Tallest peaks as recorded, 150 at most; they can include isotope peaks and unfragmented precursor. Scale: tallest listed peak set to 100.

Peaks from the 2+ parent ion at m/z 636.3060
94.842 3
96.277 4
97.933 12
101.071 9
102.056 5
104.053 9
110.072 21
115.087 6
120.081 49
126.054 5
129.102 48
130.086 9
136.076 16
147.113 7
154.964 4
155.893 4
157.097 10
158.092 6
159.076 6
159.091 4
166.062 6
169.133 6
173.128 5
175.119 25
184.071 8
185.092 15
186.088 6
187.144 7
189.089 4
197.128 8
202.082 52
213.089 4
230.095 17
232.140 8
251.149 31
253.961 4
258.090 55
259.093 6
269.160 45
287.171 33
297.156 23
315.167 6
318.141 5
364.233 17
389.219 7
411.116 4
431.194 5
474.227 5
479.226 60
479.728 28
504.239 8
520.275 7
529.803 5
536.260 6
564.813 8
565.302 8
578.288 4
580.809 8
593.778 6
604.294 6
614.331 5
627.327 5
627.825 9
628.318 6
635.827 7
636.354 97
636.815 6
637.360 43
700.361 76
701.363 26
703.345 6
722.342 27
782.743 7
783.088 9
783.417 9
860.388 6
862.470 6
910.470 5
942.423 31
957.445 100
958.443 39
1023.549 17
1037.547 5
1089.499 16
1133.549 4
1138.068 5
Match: GGSLPC[Carbamidomethyl]PVDANGK
ID confidence: confident
Modified residues: carbamidomethylation on C6; Calculated mass: 1270.5976 Da; Error: -0.1 ppm; Order not fixed by the main ion series: G1-S3, P7-V8, A10-G12
Peak labels: y1-H2O = 129.10 | y1-NH3 = 130.09 | y1 = 147.11 | b3-H2O = 184.07 | b3 = 202.08 | a4 = 287.17 | b4-H2O = 297.16 | b4 = 315.17 | y4 = 389.22 | y9++ = 479.23 | y9++ isotope = 479.73 | y5 = 504.24 | y7 = 700.36 | y7 isotope = 701.36 | y8 = 860.39 | y9 = 957.45 | y9 isotope = 958.44
Looks chimeric with: SPFGYGSSGTTGR, charge 2, m/z 637.29; its peaks: y1 = 175.12 | b2 = 185.09 | y2 = 232.14 | y6 = 578.29 | y8 = 722.34 | y10 = 942.42 | y11 = 1089.50

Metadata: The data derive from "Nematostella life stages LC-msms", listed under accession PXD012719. Sample from Nematostella vectensis. Proteolysis was carried out with trypsin. Spectra from Q Exactive, fragmentation method HCD.